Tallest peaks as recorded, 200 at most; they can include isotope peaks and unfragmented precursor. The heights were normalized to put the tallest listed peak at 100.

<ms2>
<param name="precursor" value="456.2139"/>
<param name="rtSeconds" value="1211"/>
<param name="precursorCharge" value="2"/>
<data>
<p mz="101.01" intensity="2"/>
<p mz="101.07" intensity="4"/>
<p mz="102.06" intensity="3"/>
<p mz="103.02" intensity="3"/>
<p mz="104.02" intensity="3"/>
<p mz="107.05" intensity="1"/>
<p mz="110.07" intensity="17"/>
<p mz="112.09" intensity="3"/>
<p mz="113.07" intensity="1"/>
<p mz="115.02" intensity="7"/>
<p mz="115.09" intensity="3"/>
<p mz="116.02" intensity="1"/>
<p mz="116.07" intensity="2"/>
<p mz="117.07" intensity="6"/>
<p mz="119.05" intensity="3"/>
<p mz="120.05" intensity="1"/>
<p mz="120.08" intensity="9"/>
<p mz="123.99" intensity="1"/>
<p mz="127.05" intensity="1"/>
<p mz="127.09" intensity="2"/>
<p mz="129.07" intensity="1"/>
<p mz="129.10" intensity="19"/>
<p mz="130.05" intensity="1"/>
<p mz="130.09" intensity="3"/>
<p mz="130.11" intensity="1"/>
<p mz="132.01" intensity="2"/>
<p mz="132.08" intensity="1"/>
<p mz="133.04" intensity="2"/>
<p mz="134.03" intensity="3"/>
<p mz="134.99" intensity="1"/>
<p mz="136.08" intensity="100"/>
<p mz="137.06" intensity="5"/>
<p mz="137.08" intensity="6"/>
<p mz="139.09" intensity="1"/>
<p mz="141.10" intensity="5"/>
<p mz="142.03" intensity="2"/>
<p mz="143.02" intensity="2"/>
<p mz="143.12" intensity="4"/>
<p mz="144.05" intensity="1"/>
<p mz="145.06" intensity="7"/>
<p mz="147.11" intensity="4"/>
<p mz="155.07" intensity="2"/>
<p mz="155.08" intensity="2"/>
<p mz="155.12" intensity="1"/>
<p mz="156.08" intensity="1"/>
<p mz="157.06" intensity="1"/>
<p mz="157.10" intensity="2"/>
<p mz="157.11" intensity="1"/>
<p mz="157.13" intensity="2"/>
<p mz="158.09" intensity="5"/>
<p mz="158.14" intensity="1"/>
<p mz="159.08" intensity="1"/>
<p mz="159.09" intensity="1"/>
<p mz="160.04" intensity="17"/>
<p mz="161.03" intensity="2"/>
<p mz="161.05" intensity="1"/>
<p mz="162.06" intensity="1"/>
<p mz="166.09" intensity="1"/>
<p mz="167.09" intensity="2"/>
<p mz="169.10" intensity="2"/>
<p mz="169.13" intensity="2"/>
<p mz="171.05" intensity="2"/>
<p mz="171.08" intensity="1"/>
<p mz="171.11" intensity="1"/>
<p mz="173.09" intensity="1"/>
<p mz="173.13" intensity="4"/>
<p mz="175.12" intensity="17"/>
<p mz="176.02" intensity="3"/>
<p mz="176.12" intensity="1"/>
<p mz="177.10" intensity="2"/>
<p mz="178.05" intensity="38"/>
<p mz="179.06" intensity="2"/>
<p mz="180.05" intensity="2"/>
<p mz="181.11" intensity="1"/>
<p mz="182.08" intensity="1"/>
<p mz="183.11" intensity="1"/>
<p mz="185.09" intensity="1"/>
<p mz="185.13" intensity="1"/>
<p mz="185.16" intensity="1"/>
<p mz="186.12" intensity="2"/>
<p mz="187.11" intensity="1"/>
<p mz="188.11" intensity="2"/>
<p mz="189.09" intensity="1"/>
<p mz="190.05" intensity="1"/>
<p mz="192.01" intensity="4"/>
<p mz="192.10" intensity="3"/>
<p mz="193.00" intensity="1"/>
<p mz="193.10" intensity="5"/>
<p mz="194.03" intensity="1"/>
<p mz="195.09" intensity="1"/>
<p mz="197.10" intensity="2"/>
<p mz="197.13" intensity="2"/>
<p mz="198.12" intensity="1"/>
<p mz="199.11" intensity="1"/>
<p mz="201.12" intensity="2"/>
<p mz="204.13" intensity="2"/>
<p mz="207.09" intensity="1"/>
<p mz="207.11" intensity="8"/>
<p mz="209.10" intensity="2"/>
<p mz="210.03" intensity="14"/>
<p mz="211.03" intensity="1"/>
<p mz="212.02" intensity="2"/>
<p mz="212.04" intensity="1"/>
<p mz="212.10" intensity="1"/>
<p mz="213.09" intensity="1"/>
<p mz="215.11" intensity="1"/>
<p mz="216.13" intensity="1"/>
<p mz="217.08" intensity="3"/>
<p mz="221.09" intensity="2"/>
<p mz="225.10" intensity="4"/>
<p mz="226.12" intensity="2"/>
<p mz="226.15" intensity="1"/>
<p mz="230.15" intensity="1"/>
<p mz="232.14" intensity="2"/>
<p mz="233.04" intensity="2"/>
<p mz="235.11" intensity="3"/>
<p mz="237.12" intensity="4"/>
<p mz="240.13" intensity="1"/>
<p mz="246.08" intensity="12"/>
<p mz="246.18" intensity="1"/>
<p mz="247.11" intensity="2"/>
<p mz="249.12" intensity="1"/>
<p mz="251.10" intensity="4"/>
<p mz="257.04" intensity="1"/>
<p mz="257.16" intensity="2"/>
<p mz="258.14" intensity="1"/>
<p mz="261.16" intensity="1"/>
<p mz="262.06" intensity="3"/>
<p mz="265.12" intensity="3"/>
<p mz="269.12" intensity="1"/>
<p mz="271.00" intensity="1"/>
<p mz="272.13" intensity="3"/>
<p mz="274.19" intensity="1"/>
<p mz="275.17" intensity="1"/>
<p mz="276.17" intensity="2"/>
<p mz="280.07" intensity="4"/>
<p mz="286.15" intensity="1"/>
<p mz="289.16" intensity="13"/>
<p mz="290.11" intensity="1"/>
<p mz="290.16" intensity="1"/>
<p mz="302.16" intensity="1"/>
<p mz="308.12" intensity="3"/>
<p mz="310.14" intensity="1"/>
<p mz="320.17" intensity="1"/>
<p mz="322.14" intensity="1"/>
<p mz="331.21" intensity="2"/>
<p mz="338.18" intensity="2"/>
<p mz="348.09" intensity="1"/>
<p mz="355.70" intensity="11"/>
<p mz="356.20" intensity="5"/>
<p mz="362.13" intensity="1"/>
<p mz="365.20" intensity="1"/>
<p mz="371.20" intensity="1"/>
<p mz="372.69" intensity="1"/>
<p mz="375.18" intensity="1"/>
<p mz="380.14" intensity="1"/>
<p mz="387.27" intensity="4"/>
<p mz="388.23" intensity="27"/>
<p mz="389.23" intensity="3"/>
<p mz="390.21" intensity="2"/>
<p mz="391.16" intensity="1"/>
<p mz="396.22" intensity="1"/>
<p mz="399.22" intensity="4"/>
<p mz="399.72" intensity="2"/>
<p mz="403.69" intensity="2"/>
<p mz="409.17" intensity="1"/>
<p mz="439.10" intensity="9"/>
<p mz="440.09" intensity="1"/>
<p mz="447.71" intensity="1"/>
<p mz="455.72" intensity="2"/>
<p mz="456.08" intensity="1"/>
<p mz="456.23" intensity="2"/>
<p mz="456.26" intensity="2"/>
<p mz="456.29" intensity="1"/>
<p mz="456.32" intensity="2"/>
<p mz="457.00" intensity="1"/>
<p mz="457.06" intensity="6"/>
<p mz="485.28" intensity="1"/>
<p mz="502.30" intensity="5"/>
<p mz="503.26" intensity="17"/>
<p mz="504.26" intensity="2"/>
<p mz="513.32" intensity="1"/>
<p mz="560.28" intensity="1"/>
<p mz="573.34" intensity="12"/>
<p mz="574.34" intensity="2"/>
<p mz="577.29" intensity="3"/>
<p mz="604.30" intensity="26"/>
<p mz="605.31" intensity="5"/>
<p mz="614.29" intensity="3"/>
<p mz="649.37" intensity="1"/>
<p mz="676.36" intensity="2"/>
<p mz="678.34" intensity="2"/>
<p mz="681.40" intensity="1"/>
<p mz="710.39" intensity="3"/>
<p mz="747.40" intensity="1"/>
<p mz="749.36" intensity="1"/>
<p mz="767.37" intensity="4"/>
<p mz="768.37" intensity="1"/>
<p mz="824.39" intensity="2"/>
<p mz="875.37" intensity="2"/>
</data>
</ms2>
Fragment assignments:
| m/z | ion |
|---|---|
| 175.12 | y1 |
| 232.14 | y2 |
| 289.16 | y3 |
| 388.23 | y4 |
| 503.26 | y5 |
| 604.30 | y6 |
| 767.37 | y7 |
| 824.39 | y8 |
| 145.06 | b2 |
| 308.12 | b3 |
| 409.17 | b4 |
| 157.11 | y1-18 |
| 158.09 | y1-17 |
| 215.11 | y2-17 |
| 272.13 | y3-17 |
| 371.20 | y4-17 |
| 749.36 | y7-18 |
| 375.18 | y7-18^2 |
| 403.69 | y8-18^2 |
| 127.05 | b2-18 |
| 290.11 | b3-18 |
| 391.16 | b4-18 |
| 117.07 | a2 |
| 322.14 | internal GYT |
| 362.13 | internal YTD-18 |
| 380.14 | internal YTD |
| 112.09 | immonium R-17 |
| 136.08 | immonium Y |
| 137.08 | immonium Y M+1 |
| 176.12 | y1 M+1 |
| 290.16 | y3 M+1 |
| 389.23 | y4 M+1 |
| 504.26 | y5 M+1 |
| 605.31 | y6 M+1 |
| 768.37 | y7 M+1 |
Possible peptides:
* SGYTDVGGR [very high]
Modifications: none
Elemental formula: C37H58N12O15
Explained intensity: 37%
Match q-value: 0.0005
Residues the ladder does not order: none

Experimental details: Sample species: Macrostomum lignano. Sample details: strain: DV1; material: adhesive footprints. Peptides were produced with trypsin as the protease. The instrument was Q Exactive, and the fragmentation method was HCD.